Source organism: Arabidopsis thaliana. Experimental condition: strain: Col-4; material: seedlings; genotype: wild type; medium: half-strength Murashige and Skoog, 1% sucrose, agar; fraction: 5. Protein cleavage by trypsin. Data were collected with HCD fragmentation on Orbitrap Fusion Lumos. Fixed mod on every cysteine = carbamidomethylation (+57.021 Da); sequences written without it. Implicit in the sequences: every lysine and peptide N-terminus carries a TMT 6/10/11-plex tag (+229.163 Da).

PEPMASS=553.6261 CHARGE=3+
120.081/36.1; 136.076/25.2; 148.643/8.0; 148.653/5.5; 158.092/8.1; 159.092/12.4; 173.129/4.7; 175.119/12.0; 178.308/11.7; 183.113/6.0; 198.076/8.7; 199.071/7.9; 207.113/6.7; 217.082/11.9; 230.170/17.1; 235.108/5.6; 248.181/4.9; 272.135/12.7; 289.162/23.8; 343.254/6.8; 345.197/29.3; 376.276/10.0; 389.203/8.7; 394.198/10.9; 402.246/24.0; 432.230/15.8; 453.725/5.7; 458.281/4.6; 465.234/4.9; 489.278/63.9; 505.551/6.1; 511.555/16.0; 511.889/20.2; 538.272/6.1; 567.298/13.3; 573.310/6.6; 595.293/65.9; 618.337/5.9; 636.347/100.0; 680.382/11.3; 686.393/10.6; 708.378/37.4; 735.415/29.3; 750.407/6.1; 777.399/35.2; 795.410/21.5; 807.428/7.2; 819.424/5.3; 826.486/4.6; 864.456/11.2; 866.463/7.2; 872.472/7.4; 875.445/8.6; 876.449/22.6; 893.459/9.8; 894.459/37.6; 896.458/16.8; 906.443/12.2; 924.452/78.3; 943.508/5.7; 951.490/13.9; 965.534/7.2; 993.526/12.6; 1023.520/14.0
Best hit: N(deam)SYLSEVFSIGGR (99%)
Matched intensity: 70%
Backbone bonds with an ion: 11 of 12
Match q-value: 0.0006
Residues whose order the peaks leave open: none
Marked peaks: 175.119 (y1), 289.162 (y3), 402.246 (y4), 489.278 (y5), 636.347 (y6), 735.415 (y7), 864.456 (y8), 951.490 (y9), 345.197 (b1), 432.230 (b2), 595.293 (b3), 708.378 (b4), 795.410 (b5), 924.452 (b6), 1023.520 (b7), 158.092 (y1-NH3), 272.135 (y3-NH3), 618.337 (y6-H2O), 777.399 (b5-H2O), 906.443 (b6-H2O), 567.298 (a3), 680.382 (a4), 896.458 (a6), 199.071 (int(SE-H2O)), 207.113 (int(FS-CO)), 217.082 (int(SE)), 235.108 (int(FS)), 120.081 (immonium F), 136.076 (immonium Y), 230.170 (intact tag)